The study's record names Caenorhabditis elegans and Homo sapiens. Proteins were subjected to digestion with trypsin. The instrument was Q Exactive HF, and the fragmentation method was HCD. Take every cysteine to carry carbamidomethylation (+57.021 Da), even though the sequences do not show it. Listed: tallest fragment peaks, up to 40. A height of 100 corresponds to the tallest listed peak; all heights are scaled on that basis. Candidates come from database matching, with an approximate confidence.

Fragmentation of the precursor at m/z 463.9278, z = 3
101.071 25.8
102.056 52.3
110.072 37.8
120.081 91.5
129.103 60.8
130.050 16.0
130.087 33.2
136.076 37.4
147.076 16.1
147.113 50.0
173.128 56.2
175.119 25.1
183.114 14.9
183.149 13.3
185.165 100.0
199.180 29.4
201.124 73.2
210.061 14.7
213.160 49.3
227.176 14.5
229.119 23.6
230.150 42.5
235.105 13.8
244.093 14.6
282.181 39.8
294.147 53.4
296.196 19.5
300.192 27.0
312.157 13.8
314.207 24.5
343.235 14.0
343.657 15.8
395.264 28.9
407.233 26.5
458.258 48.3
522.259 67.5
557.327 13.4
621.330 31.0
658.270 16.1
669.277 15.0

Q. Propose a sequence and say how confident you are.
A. VLSLLNEVDIM[Oxidation]K
ID confidence: confident
Lower-ranked matches: -

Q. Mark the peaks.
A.
185.165 a2
201.124 int LS
522.259 y4
129.103 y1-H2O
173.128 int LS-CO
294.147 y2
102.056 immonium E
147.113 y1
213.160 b2
230.150 y2-CH4SO
282.181 b3-H2O
130.087 y1-NH3
621.330 y5
199.180 int LL-CO
395.264 b4-H2O
300.192 b3
407.233 y3
314.207 int LSL
229.119 int EV
296.196 int LSL-H2O
183.114 int LS-H2O
244.093 int NE
227.176 int LL
343.235 y3-CH4SO
557.327 y5-CH4SO

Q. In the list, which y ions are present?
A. y1, y2, y3, y4 and y5.

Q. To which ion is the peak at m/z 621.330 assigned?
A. The peak at m/z 621.330 comes from y5, that is, the last 5 residues (VDIMK), charge 1+.

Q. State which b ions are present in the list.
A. b2 and b3.